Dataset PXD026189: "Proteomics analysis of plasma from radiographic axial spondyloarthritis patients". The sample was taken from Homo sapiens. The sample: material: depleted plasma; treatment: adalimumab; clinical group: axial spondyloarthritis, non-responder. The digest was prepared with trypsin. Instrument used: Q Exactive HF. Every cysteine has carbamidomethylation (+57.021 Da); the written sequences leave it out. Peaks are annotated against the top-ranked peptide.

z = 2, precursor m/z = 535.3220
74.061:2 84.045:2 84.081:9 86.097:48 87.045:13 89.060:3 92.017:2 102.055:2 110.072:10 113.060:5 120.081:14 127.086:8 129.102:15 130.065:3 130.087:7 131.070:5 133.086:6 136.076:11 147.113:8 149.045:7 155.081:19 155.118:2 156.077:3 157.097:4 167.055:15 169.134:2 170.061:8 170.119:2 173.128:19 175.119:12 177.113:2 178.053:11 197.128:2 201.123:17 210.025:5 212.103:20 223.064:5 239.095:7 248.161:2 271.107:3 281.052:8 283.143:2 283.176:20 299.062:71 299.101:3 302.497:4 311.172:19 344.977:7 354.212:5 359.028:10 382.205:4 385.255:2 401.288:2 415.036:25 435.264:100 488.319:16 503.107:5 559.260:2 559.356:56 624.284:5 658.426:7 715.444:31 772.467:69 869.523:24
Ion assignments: immonium L/I at 86.097, PG-CO internal at 127.086, GV-CO internal at 129.102, PG internal at 155.081, GV internal at 157.097, a2 at 173.128, y1 at 175.119, b2 at 201.123, PGG internal at 212.103, PGGV internal at 311.172, y3 at 401.288, y9^2+ at 435.264, y4 at 488.319, y5 at 559.356, y6 at 658.426, y7 at 715.444, y8 at 772.467, y9 at 869.523
Top hit: LSPGGVASLLR
Posterior probability: 0.99
Mods: none
Molecular formula: C47H84N14O14
Mass error: +0.3 ppm
Cleavages seen: 8 of 10
Order taken from the database: L1-S2